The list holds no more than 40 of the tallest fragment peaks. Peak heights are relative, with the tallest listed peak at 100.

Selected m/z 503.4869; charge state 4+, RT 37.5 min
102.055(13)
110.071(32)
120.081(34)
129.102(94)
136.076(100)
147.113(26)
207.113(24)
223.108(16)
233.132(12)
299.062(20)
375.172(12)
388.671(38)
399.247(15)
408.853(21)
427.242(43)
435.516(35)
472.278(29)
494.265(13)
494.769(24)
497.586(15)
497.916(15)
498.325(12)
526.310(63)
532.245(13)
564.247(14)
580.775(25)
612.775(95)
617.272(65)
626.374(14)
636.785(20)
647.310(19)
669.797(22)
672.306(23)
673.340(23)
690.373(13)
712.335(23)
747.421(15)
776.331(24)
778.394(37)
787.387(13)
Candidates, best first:
* NRGVVM(ox)NPVDHPM(ox)GGGEGR (0.90)
Modifications: oxidation on M6 and oxidation on M13
Precursor error: +1.2 ppm
Share of listed intensity explained: 41%
Bond coverage: 7 of 18
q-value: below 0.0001
Measured neutral mass: 2009.918 Da
Stretches of unproven order: N1-V4, V9-H11, P12-M13, G14-R19
Assigned peaks: 102.055 = imm E, 110.071 = imm H, 388.671 = y8^2+, 399.247 = a4, 408.853 = y12^3+, 427.242 = b4, 526.310 = b5, 532.245 = y6, 564.247 = y11^2+, 580.775 = y12-CH4SO^2+, 612.775 = y12^2+, 669.797 = y13^2+, 673.340 = b6, 712.335 = y8-CH4SO, 776.331 = y8, 787.387 = b7

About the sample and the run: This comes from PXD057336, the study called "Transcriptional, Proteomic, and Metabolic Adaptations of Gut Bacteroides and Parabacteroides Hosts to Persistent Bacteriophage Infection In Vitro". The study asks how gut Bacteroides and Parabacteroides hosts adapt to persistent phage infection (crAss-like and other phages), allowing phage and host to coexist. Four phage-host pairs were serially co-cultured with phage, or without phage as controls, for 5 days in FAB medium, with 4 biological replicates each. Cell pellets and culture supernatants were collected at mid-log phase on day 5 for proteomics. The digestion used trypsin. MS2 spectra: HCD, acquired on Orbitrap Exploris 480.